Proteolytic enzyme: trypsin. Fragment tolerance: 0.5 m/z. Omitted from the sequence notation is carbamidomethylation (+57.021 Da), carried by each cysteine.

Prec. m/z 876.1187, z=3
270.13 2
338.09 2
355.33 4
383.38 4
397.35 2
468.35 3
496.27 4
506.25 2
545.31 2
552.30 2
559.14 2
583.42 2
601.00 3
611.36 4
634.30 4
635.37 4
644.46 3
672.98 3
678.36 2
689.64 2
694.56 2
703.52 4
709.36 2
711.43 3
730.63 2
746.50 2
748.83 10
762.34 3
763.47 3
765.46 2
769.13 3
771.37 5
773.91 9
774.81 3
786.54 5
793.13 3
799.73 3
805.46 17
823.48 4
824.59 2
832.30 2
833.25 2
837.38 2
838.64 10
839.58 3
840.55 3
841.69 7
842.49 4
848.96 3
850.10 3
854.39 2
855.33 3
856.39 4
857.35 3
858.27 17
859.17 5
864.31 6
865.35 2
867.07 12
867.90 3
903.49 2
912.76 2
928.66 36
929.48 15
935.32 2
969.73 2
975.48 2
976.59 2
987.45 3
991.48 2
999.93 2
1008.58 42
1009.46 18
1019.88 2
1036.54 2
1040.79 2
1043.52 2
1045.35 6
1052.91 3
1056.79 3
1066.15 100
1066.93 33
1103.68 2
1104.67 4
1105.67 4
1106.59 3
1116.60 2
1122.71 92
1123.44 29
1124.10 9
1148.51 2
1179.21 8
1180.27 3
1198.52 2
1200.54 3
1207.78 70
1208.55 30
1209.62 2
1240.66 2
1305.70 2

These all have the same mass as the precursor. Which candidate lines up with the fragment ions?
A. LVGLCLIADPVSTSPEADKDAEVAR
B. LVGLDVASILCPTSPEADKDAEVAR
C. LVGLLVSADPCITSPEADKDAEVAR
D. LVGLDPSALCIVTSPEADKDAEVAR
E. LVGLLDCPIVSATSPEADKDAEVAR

E, LVGLLDCPIVSATSPEADKDAEVAR. Matched b and y ions: 17 for A, 14 for B, 15 for C, 13 for D and 22 for E.

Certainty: 0.99
Explained peaks:
ion	m/z
y5	545.31
y8	903.49
y10	1103.68
y11	1200.54
y12++	644.46
y15++	773.91
y16++	823.48
y18++	928.66
y19++	1008.58
y20++	1066.15
y21++	1122.71
y21+++	748.83
y22++	1179.21
y23++	1207.78
y23+++	805.46
y24+++	838.64
b3	270.13
b4	383.38
b5	496.27
b6	611.36